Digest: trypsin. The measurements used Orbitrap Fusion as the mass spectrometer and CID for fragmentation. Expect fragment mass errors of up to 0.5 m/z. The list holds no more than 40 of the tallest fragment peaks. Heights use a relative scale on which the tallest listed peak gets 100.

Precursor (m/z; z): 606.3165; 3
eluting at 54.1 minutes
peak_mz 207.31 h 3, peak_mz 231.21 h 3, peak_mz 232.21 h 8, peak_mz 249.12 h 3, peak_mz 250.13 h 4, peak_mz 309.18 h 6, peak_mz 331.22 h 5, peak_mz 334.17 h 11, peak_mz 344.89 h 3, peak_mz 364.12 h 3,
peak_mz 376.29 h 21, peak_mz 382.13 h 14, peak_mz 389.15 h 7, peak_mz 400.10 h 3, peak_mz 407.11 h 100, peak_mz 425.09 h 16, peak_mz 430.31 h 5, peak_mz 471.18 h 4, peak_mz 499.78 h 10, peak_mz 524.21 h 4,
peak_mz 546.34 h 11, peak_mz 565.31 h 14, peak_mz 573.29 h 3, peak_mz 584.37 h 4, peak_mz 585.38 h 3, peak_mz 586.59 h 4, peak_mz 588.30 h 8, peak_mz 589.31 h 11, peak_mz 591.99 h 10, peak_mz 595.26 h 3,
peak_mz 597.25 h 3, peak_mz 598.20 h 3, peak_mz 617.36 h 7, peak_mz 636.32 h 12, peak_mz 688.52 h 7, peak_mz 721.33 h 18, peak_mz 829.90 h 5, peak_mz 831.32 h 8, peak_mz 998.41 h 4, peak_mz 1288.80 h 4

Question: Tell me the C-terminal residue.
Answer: K (lysine).

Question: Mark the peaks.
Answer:
- y1 +K(tmt), 376.29
- y2 +K(ac), 546.34
- y3 +A, 617.36
- y3++, 309.18
- y4 +A, 688.52
- y4++, 344.89
- b7, 998.41
- b7++, 499.78
- b8++ +M, 565.31
- b11++ +AAK(ac), 721.33
- b9-H2O++, 591.99
- y9++ or b10++, 636.32

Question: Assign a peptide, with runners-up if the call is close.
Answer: (tmt)-DNSTMGYMAAK(ac)K(tmt) 99%

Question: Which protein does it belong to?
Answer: Heat shock protein HSP 90-alpha (HSP90AA1, P07900), residues 621 to 632.

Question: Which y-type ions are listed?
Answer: y1, y2, y3 and y4.